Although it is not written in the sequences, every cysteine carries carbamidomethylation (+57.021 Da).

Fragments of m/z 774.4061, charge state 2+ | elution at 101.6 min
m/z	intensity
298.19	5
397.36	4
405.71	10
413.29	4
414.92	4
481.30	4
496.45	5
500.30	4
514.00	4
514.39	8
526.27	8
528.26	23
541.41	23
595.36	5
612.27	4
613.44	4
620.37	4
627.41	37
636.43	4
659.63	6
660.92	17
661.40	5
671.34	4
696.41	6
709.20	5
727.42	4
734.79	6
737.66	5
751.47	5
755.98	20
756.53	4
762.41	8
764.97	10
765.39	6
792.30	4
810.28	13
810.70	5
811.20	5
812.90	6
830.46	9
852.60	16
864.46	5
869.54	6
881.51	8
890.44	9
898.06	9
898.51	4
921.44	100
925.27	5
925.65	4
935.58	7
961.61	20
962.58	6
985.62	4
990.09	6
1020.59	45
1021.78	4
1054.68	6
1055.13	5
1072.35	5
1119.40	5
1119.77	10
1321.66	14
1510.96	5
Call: LIAMVVPDELYER
Probability: 99%
Mods: none; Formula: C70H114N16O21S; Precursor mass error: -5.7 ppm; Backbone bonds with an ion: 5 of 12; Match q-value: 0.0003; Precursor neutral mass: 1546.798 Da; Order taken from the database: P7-R13
Labelled peaks:
298.19	5	b3
397.36	4	?
405.71	10	?
413.29	4	?
414.92	4	?
481.30	4	?
496.45	5	?
500.30	4	a5
514.00	4	?
514.39	8	?
526.27	8	?
528.26	23	b5
541.41	23	?
595.36	5	?
612.27	4	?
613.44	4	?
620.37	4	?
627.41	37	b6
636.43	4	?
659.63	6	?
660.92	17	?
661.40	5	y11++
671.34	4	?
696.41	6	?
709.20	5	?
727.42	4	?
734.79	6	?
737.66	5	?
751.47	5	?
755.98	20	?
756.53	4	?
762.41	8	?
764.97	10	?
765.39	6	p-H2O++
792.30	4	?
810.28	13	?
810.70	5	?
811.20	5	?
812.90	6	?
830.46	9	?
852.60	16	?
864.46	5	?
869.54	6	?
881.51	8	?
890.44	9	?
898.06	9	?
898.51	4	?
921.44	100	y7
925.27	5	?
925.65	4	?
935.58	7	?
961.61	20	?
962.58	6	?
985.62	4	?
990.09	6	?
1020.59	45	y8
1021.78	4	y8 M+1
1054.68	6	?
1055.13	5	?
1072.35	5	?
1119.40	5	?
1119.77	10	y9
1321.66	14	y11
1510.96	5	?

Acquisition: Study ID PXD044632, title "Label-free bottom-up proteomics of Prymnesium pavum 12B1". The sample derives from Prymnesium parvum. The sample: strain: 12B1; material: lyophilized cell pellet; extract: tryptic peptides (urea/SDS lysate). The protease used was trypsin. The spectra come from Orbitrap Fusion, and fragmentation was by CID. Fragment m/z values are accurate only to about 0.5.